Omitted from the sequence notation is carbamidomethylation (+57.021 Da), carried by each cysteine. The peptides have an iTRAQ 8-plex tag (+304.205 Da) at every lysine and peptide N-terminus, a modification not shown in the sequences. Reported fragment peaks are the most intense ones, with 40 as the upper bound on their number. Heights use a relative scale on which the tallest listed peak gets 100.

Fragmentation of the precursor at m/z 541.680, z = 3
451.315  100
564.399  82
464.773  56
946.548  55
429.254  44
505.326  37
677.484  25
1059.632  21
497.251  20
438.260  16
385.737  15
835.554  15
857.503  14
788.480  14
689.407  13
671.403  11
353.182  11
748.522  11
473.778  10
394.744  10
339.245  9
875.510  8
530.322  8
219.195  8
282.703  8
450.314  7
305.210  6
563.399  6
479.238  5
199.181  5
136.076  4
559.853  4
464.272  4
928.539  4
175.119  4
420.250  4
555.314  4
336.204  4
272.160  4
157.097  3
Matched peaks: 272.160 is int SAL; 282.703 is y2²⁺; 305.210 is tag ion; 339.245 is y3²⁺; 451.315 is y1; 505.326 is b2; 555.314 is int PSVSAL; 559.853 is y8²⁺; 564.399 is y2; 671.403 is b4-H2O; 677.484 is y3; 689.407 is b4; 748.522 is y4; 788.480 is b5; 835.554 is y5; 857.503 is b6-H2O; 875.510 is b6; 928.539 is b7-H2O; 946.548 is b7; 1059.632 is b8
Candidate: TVPSVSALLK (confidence 0.99)
Molecular formula: C60[13C]14H131N17[15N]2O20
Backbone bonds with an ion: 7 of 9
From protein: tRNA pseudouridine(55) synthase (PHATRDRAFT_45108, B7FWH4)
Species: Phaeodactylum tricornutum
Observed mass: 1622.018 Da
Residues whose order the peaks leave open: T1-V2, P3-S4

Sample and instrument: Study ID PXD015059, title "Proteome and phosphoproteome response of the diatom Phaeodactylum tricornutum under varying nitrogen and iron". Origin (species): Phaeodactylum tricornutum. Sample conditions: material: cells. Peptides were produced with trypsin as the protease. The mass spectrometer was LTQ Orbitrap Velos.